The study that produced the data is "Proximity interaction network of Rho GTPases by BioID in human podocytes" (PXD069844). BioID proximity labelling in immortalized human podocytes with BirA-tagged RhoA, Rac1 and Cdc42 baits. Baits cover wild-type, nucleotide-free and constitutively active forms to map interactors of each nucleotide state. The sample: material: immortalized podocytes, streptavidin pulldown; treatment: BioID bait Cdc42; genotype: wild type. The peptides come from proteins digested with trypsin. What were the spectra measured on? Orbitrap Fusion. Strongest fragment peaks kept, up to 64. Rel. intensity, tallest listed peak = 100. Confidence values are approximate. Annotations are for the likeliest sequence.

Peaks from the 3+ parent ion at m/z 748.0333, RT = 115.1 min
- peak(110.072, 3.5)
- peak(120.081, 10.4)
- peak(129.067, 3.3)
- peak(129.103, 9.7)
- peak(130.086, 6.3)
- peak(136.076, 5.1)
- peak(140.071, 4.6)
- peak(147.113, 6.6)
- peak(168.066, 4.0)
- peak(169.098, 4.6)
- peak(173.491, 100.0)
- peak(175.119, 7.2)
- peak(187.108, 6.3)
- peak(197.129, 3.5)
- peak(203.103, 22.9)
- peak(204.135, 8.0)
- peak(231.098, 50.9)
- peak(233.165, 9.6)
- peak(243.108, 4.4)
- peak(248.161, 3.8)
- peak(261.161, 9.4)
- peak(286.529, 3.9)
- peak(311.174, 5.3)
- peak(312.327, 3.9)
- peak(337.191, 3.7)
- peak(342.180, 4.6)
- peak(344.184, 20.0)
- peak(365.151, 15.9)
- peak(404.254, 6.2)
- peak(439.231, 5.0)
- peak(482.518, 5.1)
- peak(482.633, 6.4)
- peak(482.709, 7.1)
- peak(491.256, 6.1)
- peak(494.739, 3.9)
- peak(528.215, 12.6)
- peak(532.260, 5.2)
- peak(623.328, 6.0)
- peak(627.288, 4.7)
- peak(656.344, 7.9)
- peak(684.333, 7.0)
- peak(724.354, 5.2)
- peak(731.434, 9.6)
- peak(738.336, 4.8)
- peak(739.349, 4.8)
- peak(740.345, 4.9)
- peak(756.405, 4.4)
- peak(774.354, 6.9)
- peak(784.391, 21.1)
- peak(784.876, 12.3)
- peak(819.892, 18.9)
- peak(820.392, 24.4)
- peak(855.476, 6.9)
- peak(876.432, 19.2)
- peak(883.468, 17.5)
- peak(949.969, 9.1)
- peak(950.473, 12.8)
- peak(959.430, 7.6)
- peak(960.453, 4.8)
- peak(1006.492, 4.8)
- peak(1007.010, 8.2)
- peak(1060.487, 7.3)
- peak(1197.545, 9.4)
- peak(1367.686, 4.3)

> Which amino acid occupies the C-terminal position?
Lysine [K].

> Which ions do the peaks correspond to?
m/z 147.113: y1 +K
m/z 204.135: y2 +G
m/z 365.151: y3 +C(cm)
m/z 528.215: y4 +Y
m/z 627.288: y5 +V
m/z 774.354: y6 +F
m/z 959.430: y8 +GQ
m/z 1060.487: y9 +T
m/z 1197.545: y10 +H
m/z 684.333: y12^2+ +GI
m/z 819.892: y15^2+ +AAE
m/z 876.432: y16^2+ +I
m/z 949.969: y17^2+ +F
m/z 1006.492: y18^2+ +L
m/z 231.098: b2 +TE
m/z 344.184: b3 +L
m/z 491.256: b4 +F
m/z 129.103: y1-H2O
m/z 130.086: y1-NH3
m/z 187.108: y2-NH3
m/z 740.345: y13-NH3^2+
m/z 203.103: a2
m/z 233.165: internal LF-CO
m/z 261.161: internal LF
m/z 110.072: immonium H
m/z 120.081: immonium F
m/z 136.076: immonium Y
m/z 820.392: y15^2+ isotope
m/z 950.473: y17^2+ isotope

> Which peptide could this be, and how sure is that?
1. TELFIAAEGIHTGQFVYC(cm)GK | near certain, 99%

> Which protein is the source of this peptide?
Large ribosomal subunit protein uL2 (RPL8, P62917), residues 73 to 92.

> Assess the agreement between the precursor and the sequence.
Theory gives m/z 748.0331; the error is then +0.2 ppm.

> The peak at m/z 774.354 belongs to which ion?
The ion observed at m/z 774.354 is y6. It represents the last 6 residues (FVYCGK), charge 1+.

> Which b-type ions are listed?
b2, b3 and b4.